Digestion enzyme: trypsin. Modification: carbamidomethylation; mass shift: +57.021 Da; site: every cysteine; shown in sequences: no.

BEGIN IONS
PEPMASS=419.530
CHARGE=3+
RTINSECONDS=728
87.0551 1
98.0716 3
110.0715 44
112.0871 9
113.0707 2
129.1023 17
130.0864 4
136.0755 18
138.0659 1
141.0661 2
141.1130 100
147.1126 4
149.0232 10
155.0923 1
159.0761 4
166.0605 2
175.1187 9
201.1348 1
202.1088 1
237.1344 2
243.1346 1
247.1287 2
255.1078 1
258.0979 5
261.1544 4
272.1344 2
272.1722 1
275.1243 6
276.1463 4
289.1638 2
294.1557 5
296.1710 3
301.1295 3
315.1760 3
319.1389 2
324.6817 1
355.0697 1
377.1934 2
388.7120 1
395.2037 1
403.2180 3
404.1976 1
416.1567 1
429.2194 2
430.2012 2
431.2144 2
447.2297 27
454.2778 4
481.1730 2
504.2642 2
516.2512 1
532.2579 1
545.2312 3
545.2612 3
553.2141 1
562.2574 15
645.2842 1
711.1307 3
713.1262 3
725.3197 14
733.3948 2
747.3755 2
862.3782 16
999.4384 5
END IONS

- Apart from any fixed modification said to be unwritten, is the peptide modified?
  Yes. Mods: deamidation on N7.

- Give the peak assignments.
  imm N	87.0551
imm H	110.0715
imm R-NH3	112.0871
imm Y	136.0755
b2-H2O	141.0661
b2	159.0761
y1	175.1187
internal VH	237.1344
internal HH-CO	247.1287
y2-NH3	272.1344
internal HH	275.1243
y2	289.1638
internal GVH	294.1557
internal HY	301.1295
b4-H2O	377.1934
b4	395.2037
internal HYN[Deamidated]	416.1567
y4-H2O	429.2194
y4-NH3	430.2012
internal GVHH	431.2144
y4	447.2297
a5	504.2642
b5	532.2579
y5-NH3	545.2312
internal HHYN[Deamidated]	553.2141
y5	562.2574
y6	725.3197
y7	862.3782
y8	999.4384

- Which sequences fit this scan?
  TGVHHYN[Deamidated]GTNR (99%)

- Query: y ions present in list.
  y1, y2, y4, y5, y6, y7 and y8.

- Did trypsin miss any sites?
  It has none.

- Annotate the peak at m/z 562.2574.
  m/z 562.2574 is labelled y5, which refers to the last 5 residues (NGTNR), charge 1+.

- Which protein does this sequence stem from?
  Large ribosomal subunit protein eL30 (G4VQR9), residues 75 to 85.